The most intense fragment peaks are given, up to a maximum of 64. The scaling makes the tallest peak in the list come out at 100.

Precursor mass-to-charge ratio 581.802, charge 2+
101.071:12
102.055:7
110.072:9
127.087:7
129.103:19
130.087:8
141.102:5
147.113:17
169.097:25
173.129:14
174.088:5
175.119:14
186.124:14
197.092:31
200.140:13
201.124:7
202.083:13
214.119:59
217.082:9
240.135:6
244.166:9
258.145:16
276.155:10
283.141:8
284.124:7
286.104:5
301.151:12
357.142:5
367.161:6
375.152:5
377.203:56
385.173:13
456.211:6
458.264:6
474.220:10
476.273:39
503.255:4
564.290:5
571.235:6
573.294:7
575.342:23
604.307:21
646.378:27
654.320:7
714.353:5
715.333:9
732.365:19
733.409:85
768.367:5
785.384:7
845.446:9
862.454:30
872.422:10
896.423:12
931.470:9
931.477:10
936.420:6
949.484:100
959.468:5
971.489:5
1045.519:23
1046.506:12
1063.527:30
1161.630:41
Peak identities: 147.113 = y1 +K, 276.155 = y2 +E, 377.203 = y3 +T, 476.273 = y4 +V, 575.342 = y5 +V, 646.378 = y6 +A, 733.409 = y7 +S, 862.454 = y8 +E, 949.484 = y9 +S, 1063.527 = y10 +N, 214.119 = b2 +VN, 301.151 = b3 +S, 129.103 = y1-18, 130.087 = y1-17, 258.145 = y2-18, 458.264 = y4-18, 931.470 = y9-18, 1045.519 = y10-18, 1046.506 = y10-17, 197.092 = b2-17, 283.141 = b3-18, 284.124 = b3-17, 571.235 = b6-17, 186.124 = a2, 573.294 = parent-17^2+, 173.129 = int. VT-28, 174.088 = int. NS-28, 201.124 = int. VT, 202.083 = int. NS, 217.082 = int. SE, 375.152 = int. SESA, 102.055 = Imm-E
Proposed peptide: VNSESAVVTEK
ID confidence: firm, 99%
Other contenders: -
Theoretical neutral mass: 1161.5877 Da
Share of listed intensity explained: 69%
Bonds covered: 10 of 10
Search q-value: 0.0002
Observed mass: 1161.589 Da
Residues whose order the peaks leave open: none

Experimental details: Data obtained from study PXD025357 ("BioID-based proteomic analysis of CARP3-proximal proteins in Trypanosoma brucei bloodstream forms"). The specimen is from Trypanosoma brucei. Experimental condition: material: cells; time: bloodstream form. Peptides were generated by digestion with trypsin. Data were collected on Q Exactive. The peak lists were processed by MaxQuant, which moves fragments of known charge to their 1+ m/z.